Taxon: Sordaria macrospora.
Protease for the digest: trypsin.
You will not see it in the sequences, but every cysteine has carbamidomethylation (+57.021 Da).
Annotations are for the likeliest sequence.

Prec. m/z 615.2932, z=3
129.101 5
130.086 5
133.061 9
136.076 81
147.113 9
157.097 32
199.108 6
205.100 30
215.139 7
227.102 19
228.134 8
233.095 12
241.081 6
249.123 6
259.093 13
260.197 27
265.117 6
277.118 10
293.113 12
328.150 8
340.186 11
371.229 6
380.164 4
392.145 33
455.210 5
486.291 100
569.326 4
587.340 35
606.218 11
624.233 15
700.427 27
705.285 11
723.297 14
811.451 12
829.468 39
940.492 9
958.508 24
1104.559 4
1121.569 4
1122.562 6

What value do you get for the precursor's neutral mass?
1842.858 Da, calculated as (m/z − 1.00728) × 3.

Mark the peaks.
147.113: y1 +K, 260.197: y2 +I, 486.291: y4 +PE, 587.340: y5 +T, 700.427: y6 +L, 829.468: y7 +E, 958.508: y8 +E, 1121.569: y9 +Y, 233.095: b2 +TM, 380.164: b3 +F, 624.233: b5 +ED, 723.297: b6 +V, 129.101: y1-H2O, 130.086: y1-NH3, 371.229: y3-H2O, 569.326: y5-H2O, 811.451: y7-H2O, 940.492: y8-H2O, 606.218: b5-H2O, 705.285: b6-H2O, 205.100: a2, 199.108: internal TP, 215.139: internal LT, 227.102: internal PE, 241.081: internal EE-H2O, 249.123: internal FE-CO, 259.093: internal EE, 265.117: internal YE-CO, 277.118: internal FE, 293.113: internal YE, 328.150: internal TPE, 340.186: internal PEI, 392.145: internal FED, 136.076: Y immonium

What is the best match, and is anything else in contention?
TMFEDVYEELTPEIK
Probability: 99%

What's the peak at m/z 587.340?
Ion: y5. m/z: 587.340. Corresponds to the last 5 residues (TPEIK), charge 1+.

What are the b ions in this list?
b2, b3, b5 and b6.